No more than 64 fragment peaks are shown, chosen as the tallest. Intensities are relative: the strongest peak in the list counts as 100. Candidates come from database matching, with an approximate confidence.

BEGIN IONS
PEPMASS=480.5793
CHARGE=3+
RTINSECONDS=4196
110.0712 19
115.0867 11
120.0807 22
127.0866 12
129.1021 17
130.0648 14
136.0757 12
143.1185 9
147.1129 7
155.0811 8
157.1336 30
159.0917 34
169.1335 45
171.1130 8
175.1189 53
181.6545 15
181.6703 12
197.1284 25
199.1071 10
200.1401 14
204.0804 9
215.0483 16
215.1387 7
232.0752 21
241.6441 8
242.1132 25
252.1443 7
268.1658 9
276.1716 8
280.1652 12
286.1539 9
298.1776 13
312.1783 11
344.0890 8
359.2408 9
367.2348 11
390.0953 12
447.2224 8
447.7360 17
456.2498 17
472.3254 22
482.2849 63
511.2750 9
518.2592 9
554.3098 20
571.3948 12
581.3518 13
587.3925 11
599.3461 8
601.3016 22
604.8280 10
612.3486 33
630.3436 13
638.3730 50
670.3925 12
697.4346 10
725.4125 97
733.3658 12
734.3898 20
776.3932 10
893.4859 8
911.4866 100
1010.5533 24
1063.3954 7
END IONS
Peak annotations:
175.1189 y1
312.1783 y2
482.2849 y4
241.6441 y4++
581.3518 y5
638.3730 y6
725.4125 y7
911.4866 y8
456.2498 y8++
1010.5533 y9
554.3098 y10++
604.8280 y11++
232.0752 b2
447.7360 y8-NH3++
204.0804 a2
143.1185 int GL-CO
169.1335 int PV-CO
171.1130 int GL
197.1284 int PV
199.1071 int TP
280.1652 int TPV-H2O
286.1539 int VW
298.1776 int TPV
110.0712 Imm-H
159.0917 Imm-W
Call: AC(cam)TPVWSGVGLHR - very high, 99%
Mods: carbamidomethylation on C2 | Chemical formula: C63H98N20O17S | Theoretical neutral mass: 1438.7140 Da | Error: +1.5 ppm | Backbone bonds with an ion: 10 of 12 | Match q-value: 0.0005 | Measured neutral mass: 1438.716 Da | Stretches of unproven order: A1-C2, G10-L11

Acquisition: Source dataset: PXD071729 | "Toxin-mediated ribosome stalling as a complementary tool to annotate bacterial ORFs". Sample from Mycobacterium tuberculosis H37Rv. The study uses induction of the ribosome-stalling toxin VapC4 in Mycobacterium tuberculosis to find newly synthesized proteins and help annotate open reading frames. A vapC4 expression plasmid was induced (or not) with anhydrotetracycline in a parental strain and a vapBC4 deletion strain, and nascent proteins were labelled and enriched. Digestion enzyme: trypsin. The experiment used Orbitrap Eclipse as its mass spectrometer.